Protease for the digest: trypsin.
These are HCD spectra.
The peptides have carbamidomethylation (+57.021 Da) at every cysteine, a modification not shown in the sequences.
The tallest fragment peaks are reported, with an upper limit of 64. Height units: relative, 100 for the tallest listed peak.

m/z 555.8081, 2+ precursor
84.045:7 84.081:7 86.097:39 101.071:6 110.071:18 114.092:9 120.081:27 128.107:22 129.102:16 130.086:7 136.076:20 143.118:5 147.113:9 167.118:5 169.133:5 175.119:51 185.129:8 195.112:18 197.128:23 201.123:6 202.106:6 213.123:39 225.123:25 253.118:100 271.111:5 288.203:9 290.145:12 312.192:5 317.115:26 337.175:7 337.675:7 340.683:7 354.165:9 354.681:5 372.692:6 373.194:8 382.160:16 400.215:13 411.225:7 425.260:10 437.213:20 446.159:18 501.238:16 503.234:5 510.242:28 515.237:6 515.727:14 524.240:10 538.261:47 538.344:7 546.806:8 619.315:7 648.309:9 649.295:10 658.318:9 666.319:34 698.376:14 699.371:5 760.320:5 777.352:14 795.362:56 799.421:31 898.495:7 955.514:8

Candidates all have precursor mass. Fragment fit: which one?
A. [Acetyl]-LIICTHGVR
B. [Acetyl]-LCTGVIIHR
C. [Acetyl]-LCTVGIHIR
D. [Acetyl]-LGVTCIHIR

Answer D: [Acetyl]-LGVTCIHIR. Counting the matched b and y ions gives 2 for A, 4 for B, 5 for C and 11 for D.

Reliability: 85%
Assignments:
* 175.119 = y1
* 288.203 = y2
* 425.260 = y3
* 538.344 = y4
* 698.376 = y5
* 799.421 = y6
* 400.215 = y6^2+
* 898.495 = y7
* 955.514 = y8
* 213.123 = b2
* 312.192 = b3
* 195.112 = b2-H2O
* 128.107 = a1
* 185.129 = a2
* 546.806 = prec-H2O^2+
* 86.097 = Imm-L/I
* 110.071 = Imm-H